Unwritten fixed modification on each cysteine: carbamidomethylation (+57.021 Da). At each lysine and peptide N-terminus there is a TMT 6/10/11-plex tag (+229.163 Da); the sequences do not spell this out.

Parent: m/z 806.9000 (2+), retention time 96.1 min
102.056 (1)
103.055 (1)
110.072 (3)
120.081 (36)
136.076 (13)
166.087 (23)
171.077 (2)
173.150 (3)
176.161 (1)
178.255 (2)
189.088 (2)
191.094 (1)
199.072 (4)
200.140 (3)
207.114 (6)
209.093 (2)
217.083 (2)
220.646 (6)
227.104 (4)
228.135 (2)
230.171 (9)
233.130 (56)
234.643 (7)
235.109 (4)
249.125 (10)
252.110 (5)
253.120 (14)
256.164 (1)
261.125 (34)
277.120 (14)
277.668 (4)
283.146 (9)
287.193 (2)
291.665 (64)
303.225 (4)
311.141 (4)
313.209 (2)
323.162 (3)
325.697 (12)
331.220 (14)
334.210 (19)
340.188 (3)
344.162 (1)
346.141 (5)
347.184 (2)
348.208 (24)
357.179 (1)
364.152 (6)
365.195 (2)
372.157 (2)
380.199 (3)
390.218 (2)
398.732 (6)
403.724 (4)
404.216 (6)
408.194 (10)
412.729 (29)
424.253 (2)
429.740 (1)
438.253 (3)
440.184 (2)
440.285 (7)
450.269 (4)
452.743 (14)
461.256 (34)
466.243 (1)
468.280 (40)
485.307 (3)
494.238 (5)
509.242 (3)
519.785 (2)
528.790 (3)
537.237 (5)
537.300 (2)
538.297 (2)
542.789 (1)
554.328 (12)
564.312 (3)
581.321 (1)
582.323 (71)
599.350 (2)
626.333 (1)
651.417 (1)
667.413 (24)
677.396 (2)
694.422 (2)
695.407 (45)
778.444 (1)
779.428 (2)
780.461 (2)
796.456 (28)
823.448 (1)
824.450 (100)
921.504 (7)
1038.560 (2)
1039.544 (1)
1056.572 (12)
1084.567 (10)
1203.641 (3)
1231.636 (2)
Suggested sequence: THNLEPYFESF
Conf.: confident, 99%
PTMs: only the fixed ones
Elemental formula: C73[13C]4H106N15[15N]O22
Mass error: +5.1 ppm
Bonds covered: 10 of 10
Species: Homo sapiens
Observed mass: 1611.785 Da
Specificity: one end was not made by the enzyme
Stretches of unproven order: none
Identified fragments: 166.087 y1, 253.120 y2, 331.220 b1, 468.280 b2, 582.323 b3, 695.407 b4, 824.450 b5, 412.729 b5(2+), 921.504 b6, 461.256 b6(2+), 1084.567 b7, 542.789 b7(2+), 1231.636 b8, 235.109 y2-H2O, 364.152 y3-H2O, 450.269 b2-H2O, 564.312 b3-H2O, 677.396 b4-H2O, 403.724 b5-H2O(2+), 404.216 b5-NH3(2+), 452.743 b6-NH3(2+), 303.225 a1, 440.285 a2, 554.328 a3, 667.413 a4, 796.456 a5, 1056.572 a7, 1203.641 a8, 189.088 ES-CO internal, 199.072 ES-H2O internal, 200.140 NL-CO internal, 209.093 EP-H2O internal, 217.083 ES internal, 227.104 EP internal, 228.135 NL internal, 233.130 PY-CO internal, 249.125 FE-CO internal, 252.110 HN internal, 261.125 PY internal, 277.120 FE internal, 283.146 YF-CO internal, 311.141 YF internal, 340.188 LEP internal, 357.179 NLE internal, 365.195 HNL internal, 408.194 PYF internal, 440.184 YFE internal, 494.238 HNLE internal, 537.237 EPYF internal, 102.056 Imm-E, 110.072 Imm-H, 120.081 Imm-F, 136.076 Imm-Y, 230.171 tag ion

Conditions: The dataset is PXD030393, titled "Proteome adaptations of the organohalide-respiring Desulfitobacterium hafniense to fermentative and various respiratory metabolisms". Sampled organism(s): Desulfitobacterium hafniense DCB-2. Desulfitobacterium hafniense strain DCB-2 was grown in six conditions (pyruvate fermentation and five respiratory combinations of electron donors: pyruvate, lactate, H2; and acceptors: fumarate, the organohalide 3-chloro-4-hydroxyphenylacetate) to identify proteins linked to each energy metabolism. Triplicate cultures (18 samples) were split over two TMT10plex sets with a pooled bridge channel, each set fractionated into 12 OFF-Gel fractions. Experimental condition: strain: DCB-2; material: cells; extract: OFF-Gel peptide fraction; fraction: 02. Proteolysis was carried out with trypsin. MS2 spectra: HCD, acquired on Orbitrap Fusion Lumos.